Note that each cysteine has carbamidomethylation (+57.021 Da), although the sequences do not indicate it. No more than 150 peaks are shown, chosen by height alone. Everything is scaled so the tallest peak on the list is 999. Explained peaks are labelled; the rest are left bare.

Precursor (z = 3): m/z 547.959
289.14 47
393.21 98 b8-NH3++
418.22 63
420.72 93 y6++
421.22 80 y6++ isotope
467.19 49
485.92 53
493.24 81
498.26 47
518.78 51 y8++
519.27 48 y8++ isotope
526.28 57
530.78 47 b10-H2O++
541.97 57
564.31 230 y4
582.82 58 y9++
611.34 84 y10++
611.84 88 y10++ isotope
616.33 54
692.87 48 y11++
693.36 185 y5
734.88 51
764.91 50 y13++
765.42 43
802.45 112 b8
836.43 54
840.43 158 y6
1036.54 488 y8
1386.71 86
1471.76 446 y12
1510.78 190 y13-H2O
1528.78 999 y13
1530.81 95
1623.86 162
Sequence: LGSYGKPVFEFIER, almost certain, 99%
Mods: none; Chemical formula: C78H116N18O21; Explained intensity: 78%

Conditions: Protease used: trypsin. The instrument in this experiment was timsTOF HT.